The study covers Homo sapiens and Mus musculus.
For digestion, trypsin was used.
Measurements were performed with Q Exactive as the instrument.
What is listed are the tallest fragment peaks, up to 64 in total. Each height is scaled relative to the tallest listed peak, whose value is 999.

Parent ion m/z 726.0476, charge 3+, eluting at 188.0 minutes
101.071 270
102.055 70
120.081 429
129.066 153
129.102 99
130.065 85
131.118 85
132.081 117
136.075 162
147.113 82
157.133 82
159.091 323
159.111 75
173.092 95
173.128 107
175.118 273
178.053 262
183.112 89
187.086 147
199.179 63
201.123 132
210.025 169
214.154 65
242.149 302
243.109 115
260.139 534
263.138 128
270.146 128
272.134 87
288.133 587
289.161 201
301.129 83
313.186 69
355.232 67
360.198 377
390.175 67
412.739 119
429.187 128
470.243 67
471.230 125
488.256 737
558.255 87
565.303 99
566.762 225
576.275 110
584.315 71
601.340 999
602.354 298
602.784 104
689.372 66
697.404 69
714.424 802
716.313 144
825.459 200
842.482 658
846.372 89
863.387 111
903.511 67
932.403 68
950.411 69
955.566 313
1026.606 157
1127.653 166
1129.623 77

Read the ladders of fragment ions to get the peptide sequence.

Given a precursor m/z of 726.0476 and a charge of 3+, the neutral mass equals 2175.121 Da.

y ladder, starting at 19.018 for water plus a proton, read from the C-terminus:
y1 175.118: +156.100 = R
y2 289.161: +114.043 = N
y3 360.198: +71.037 = A
y4 488.256: +128.058 = Q
y5 601.340: +113.084 = L/I
y6 714.424: +113.084 = L/I
y7 842.482: +128.058 = Q
y8 955.566: +113.084 = L/I
y9 1026.606: +71.040 = A
y10 1127.653: +101.047 = T
Delta mass, final y ion to intact peptide (MH+): 1048.48 = an open gap

The b ladder begins at 1.007 (a proton) and is read from the N-terminus:
b2 288.133: +287.126 = maybe M + R, or T + W; order not shown
b(n) 716.313: +428.180 = an open gap
b(n) 863.387: +147.074 = F
b(n) 950.411: +87.024 = S

b 950.411 plus y 1127.653 differs from the neutral mass plus two protons by 99.07 = V

These steps get as far as (287.126 Da)(428.180 Da)FSVTALQLLQANR, leaving the gaps open. Read L as L or I.

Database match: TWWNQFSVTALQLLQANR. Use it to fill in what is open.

TW weighs 287.127, for the gap of 287.126.
WNQ weighs 428.181, for the gap of 428.180.
Whole peptide: calculated 2175.123 Da, measured 2175.121.

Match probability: 99%
Matched peaks: 101.071 (imm. Q) | 120.081 (imm. F) | 159.091 (imm. W) | 173.092 (internal-TA) | 173.128 (internal-VT-CO) | 175.118 (y1) | 183.112 (internal-VT-H2O) | 201.123 (internal-VT) | 214.154 (internal-LQ-CO) | 242.149 (internal-LQ) | 243.109 (internal-NQ) | 260.139 (a2) | 272.134 (y2-NH3) | 288.133 (b2) | 289.161 (y2) | 301.129 (internal-WN) | 313.186 (internal-ALQ) | 355.232 (internal-LQL) | 360.198 (y3) | 390.175 (internal-NQF) | 429.187 (internal-WNQ) | 470.243 (y4-H2O) | 471.230 (y4-NH3) | 488.256 (y4) | 584.315 (y5-NH3) | 601.340 (y5) | 697.404 (y6-NH3) | 714.424 (y6) | 716.313 (b5) | 825.459 (y7-NH3) | 842.482 (y7) | 863.387 (b6) | 932.403 (b7-H2O) | 950.411 (b7) | 955.566 (y8) | 1026.606 (y9) | 1127.653 (y10)